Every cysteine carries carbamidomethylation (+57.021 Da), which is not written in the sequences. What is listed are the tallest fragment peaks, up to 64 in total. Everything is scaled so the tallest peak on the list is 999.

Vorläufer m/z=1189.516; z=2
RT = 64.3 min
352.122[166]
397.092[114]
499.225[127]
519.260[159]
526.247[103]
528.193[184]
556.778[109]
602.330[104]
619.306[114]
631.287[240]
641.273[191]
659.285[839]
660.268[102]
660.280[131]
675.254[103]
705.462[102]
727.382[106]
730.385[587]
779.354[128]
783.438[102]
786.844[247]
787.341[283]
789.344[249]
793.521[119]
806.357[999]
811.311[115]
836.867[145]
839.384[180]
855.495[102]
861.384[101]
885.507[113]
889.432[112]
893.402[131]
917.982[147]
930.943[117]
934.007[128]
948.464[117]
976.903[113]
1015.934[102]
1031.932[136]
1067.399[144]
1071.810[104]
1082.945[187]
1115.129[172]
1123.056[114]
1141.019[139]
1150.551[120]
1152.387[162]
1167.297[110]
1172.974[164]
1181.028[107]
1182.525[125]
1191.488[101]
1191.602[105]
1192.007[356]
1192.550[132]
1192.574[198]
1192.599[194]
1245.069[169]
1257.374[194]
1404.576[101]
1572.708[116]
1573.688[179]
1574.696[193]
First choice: DSLDDLFPNEEEEDPSNGLSR [good]
Modified residues: none
Chemical formula: C98H148N26O43
Calculated monoisotopic mass: 2377.0194 Da
Intensity explained: 33%
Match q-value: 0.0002
Source protein: Kinesin light chain 4 (KLC4, Q9NSK0)
Position in protein: 173-193
Protein's organism: Homo sapiens
Order not fixed by the main ion series: D1-L3, D4-L6, P8-E12, E13-D14, P15-R21
Ions assigned: 806.36: b7, 659.29: b6, 730.39: y7, 787.34: y14++ M+1, 786.84: y14++, 641.27: b6-H2O, 528.19: b5-H2O, 1031.93: y18++, 1572.71: y14, 1404.58: b12

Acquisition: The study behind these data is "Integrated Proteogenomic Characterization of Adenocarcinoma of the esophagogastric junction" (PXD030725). Sample from Homo sapiens. Conditions of this sample: material: esophagogastric junction tissue. Digestion protease: trypsin. Spectra from autoflex.